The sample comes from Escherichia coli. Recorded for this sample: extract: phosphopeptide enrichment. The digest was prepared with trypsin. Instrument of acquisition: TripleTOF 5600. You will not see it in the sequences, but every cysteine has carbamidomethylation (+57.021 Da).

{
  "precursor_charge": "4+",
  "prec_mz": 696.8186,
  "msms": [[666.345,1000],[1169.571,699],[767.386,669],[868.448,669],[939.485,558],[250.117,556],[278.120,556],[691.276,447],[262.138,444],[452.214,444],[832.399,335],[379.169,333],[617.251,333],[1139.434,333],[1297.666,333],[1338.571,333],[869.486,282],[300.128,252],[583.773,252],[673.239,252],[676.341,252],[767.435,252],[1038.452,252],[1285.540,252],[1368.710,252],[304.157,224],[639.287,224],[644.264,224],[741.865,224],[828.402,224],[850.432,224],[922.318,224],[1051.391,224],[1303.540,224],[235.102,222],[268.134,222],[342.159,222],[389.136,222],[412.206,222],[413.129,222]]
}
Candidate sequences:
#1 NYTPYEGDESFLAGATEATTTLW[+3.9949]DK [40%]
#2 another sequence or form [60%]
Observed mass: 2783.245 Da
Peak assignments:
a2+ 250.117
y2+ 262.138
y3+ 452.214
b5+ 639.287
y5+ 666.345
y6+ 767.386
y7-H2O+ 850.432
y7+ 868.448
y8+ 939.485
b9-H2O+ 1051.391
b10-NH3+ 1139.434
y10+ 1169.571